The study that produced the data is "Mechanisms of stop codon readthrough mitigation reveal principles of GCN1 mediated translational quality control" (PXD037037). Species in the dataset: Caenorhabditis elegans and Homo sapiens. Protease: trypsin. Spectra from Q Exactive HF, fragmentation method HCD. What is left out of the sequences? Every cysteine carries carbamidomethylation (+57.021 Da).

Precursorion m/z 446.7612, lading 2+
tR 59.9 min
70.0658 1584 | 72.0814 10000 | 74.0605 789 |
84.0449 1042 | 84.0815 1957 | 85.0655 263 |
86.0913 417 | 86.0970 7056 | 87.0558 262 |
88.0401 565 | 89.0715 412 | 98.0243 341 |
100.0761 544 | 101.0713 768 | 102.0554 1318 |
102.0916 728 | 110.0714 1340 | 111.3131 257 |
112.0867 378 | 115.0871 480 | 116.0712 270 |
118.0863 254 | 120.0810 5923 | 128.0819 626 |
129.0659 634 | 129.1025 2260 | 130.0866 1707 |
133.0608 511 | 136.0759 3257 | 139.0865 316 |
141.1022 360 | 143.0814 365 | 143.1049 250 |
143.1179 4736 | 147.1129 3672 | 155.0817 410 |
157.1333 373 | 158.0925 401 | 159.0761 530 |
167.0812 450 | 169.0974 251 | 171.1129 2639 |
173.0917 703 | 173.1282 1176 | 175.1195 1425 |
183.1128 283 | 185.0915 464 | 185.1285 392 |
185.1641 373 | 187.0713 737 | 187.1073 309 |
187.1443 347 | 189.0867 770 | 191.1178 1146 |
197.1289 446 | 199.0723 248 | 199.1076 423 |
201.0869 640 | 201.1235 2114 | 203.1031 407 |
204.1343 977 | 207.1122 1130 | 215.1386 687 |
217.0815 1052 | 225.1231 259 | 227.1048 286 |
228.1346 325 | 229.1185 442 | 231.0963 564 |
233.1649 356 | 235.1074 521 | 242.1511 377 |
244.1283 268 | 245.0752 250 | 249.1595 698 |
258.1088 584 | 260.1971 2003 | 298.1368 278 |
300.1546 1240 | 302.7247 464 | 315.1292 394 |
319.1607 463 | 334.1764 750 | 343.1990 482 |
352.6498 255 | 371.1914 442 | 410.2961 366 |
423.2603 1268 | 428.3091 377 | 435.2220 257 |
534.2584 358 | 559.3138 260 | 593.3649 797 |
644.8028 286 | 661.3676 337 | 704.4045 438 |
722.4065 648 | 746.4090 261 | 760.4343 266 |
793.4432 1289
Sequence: VAEGIYIK
Match confidence: near certain
Alternatives: none close
PTMs: none; Explained intensity: 54%; Source protein: MIR domain-containing protein (CELE_R12E2.13, O61793); Residues: 193-200
Peak identities:
72.0814: Imm-V
86.0970: Imm-L/I
143.1179: a2+
147.1129: y1+
136.0759: Imm-Y
171.1129: b2+
129.1025: y1-H2O+
260.1971: y2+
84.0815: Imm-K-NH3
130.0866: y1-NH3+
102.0554: Imm-E
793.4432: y7+
423.2603: y3+
300.1546: b3+
84.0449: Imm-E-H2O
593.3649: y5+
334.1764: int GIY
187.0713: int EG
173.0917: int AE-CO
722.4065: y6+
201.0869: int AE
258.1088: int AEG
159.0761: int EG-CO
371.1914: int AEGI
704.4045: y6-H2O+
746.4090: b7+